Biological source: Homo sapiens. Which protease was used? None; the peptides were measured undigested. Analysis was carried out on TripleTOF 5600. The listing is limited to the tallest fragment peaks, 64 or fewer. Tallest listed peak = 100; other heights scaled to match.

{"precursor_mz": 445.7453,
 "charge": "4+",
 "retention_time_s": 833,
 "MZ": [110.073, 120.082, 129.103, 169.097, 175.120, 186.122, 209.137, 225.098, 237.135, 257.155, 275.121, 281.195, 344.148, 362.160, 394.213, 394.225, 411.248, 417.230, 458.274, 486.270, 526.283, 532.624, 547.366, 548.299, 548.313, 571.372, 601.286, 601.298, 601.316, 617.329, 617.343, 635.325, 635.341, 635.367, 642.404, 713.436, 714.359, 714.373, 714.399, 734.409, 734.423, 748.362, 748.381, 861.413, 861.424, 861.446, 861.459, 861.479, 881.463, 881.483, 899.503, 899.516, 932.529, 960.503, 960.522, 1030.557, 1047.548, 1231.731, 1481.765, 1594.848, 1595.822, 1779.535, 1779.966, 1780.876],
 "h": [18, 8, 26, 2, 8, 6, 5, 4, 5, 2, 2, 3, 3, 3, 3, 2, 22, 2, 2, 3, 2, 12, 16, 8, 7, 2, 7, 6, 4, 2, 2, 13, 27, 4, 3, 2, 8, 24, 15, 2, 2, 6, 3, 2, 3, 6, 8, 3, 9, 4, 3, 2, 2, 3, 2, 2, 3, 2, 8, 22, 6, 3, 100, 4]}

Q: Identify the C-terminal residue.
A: The residue is arginine (R).

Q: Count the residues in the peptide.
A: 15 amino acid residues.

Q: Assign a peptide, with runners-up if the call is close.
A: GKLSRELDFVSHHVR
Est. probability: 99%

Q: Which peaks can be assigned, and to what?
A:
ion	m/z
y1	175.120
y3	411.248
y5	635.341
y6	734.409
y7	881.483
y12	1481.765
y13	1594.848
b2	186.122
b8	899.503
y3-NH3	394.225
y5-H2O	617.329
b2-NH3	169.097
b3-H2O	281.195
p	1779.966
internal-SHH-H2O	344.148
internal-SHH	362.160
internal-LSRE	486.270
imm(H)	110.073
imm(F)	120.082

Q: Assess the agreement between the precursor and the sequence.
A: Error in ppm: -1.1 (calculated m/z 445.7458).

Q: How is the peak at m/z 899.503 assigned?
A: The peak at m/z 899.503 is assigned to b8, which represents the first 8 residues (GKLSRELD), charge 1+.